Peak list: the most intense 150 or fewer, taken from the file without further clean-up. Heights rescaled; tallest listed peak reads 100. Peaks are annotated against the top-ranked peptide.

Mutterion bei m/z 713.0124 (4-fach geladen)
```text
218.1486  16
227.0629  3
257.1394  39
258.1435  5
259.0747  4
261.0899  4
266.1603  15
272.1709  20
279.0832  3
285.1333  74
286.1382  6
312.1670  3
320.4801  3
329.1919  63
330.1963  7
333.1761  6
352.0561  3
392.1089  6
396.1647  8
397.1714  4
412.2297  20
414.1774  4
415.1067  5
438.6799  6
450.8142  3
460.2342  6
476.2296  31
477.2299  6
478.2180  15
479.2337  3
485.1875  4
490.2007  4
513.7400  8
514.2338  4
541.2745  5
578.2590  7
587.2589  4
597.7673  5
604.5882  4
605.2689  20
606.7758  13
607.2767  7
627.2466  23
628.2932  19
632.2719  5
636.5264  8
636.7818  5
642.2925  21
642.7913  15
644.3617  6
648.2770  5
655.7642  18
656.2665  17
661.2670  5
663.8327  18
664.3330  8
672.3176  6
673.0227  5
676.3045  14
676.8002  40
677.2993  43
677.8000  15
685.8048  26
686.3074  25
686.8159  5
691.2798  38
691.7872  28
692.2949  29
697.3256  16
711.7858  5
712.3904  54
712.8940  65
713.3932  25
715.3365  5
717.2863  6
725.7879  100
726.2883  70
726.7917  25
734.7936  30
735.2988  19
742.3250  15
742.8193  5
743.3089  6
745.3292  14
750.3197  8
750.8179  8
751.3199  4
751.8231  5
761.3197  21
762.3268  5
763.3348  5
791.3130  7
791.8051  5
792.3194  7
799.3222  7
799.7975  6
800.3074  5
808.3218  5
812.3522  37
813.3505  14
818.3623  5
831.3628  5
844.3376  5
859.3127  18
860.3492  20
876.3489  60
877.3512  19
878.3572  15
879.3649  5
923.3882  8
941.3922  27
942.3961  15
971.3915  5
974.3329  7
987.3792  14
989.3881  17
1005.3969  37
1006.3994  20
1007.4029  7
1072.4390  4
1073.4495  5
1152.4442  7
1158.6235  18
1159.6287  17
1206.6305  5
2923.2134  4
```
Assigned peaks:
  272.17 y2
  329.19 y3
  476.23 y4
  605.27 y5
  692.29 y6
  859.31 y7
  974.33 y8
  285.13 b2
  414.18 b3
  627.25 b11(2+)
  655.76 b12(2+)
  691.28 b13(2+)
  734.79 b14(2+)
  490.20 b14(3+)
  808.32 b15(2+)
  312.17 y3-17
  412.23 y4-64
  541.27 y5-64
  587.26 y5-18
  761.32 y7-98
  876.35 y8-98
  438.68 y8-98(2+)
  1005.40 y9-98
  396.16 b3-18
  478.22 b9-98(2+)
  513.74 b10-98(2+)
  578.26 b11-98(2+)
  606.78 b12-98(2+)
  642.29 b13-98(2+)
  685.80 b14-98(2+)
  725.79 b14-18(2+)
  799.32 b15-18(2+)
  799.80 b15-17(2+)
  257.14 a2
  261.09 internal-ME
  279.08 internal-M[+15.9949]M
  258.14 a2 M+1
  286.14 b2 M+1
  330.20 y3 M+1
  397.17 b3-18 M+1
  477.23 y4 M+1
  514.23 b10-98(2+) M+1
  607.28 b12-98(2+) M+1
  642.79 b13-98(2+) M+1
  656.27 b12(2+) M+1
  686.31 b14-98(2+) M+1
  686.82 b14-98(2+) M+2
  691.79 b13(2+) M+1
  726.29 b14-18(2+) M+1
  726.79 b14-18(2+) M+2
  735.30 b14(2+) M+1
  762.33 y7-98 M+1
  800.31 b15-17(2+) M+1
  877.35 y8-98 M+1
  878.36 y8-98 M+2
  879.36 y8-98 M+3
  1006.40 y9-98 M+1
  1007.40 y9-98 M+2
Candidate: HFES[+79.9663]TGRASAEGASM[+15.9949]MEDS[+79.9663]SEM[+15.9949]GPR [tentative]; or HFES[+79.9663]TGRASAEGASMM[+15.9949]EDS[+79.9663]SEM[+15.9949]GPR [doubtful]; or HFESTGRAS[+79.9663]AEGASMM[+15.9949]EDS[+79.9663]SEM[+15.9949]GPR [doubtful]; or HFEST[+79.9663]GRASAEGASMM[+15.9949]EDS[+79.9663]SEM[+15.9949]GPR [doubtful]
Too few site-determining ions to place the modification firmly.

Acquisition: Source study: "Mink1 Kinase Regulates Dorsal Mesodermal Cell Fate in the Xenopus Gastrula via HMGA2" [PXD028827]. Species of origin: Xenopus tropicalis. Recorded for this sample: material: whole embryo lysate, soluble fraction; genotype: mink1 crispant; treatment: Cas9 with mink1 sgRNA injection; time: stage 12. For these measurements the instrument was LTQ Orbitrap Elite.